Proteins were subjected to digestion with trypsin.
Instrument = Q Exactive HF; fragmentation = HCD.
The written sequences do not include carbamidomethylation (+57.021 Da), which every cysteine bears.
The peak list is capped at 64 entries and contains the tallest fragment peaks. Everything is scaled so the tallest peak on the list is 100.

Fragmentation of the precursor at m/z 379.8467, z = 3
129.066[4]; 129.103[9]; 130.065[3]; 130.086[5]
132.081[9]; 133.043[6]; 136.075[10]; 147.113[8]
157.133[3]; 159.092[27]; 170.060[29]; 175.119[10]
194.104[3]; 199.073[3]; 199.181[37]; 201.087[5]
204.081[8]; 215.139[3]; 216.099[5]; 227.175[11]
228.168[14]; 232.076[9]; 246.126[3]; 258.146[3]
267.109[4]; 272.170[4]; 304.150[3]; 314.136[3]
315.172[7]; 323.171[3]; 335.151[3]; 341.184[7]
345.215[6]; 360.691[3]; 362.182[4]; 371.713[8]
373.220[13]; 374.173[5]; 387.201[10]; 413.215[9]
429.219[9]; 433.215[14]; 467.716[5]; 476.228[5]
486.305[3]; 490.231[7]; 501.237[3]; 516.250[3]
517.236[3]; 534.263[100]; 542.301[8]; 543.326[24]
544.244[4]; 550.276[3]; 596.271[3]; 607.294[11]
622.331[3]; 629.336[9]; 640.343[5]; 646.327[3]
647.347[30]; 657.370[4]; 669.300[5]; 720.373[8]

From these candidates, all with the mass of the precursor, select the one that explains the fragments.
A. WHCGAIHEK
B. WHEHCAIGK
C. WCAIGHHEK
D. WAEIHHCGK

C
Matching b and y ions: 3 for A, 2 for B, 8 for C and 2 for D.

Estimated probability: 99%
Fragment ions:
129.103,y1-H2O+
130.086,y1-NH3+
133.043,immonium C(cam)
147.113,y1+
159.092,immonium W
258.146,y2-H2O+
304.150,y5++
360.691,y6++
374.173,parent-NH3+++
387.201,y7-H2O++
413.215,y3+
467.716,y8-NH3++
476.228,y8++
550.276,y4+
607.294,y5+
720.373,y6+
Probably mixed in: TNGITPR [z=2] - y1+ 175.119, b2+ 216.099, y2+ 272.170, y3+ 373.220, y4+ 486.305, y5+ 543.326, y6+ 657.370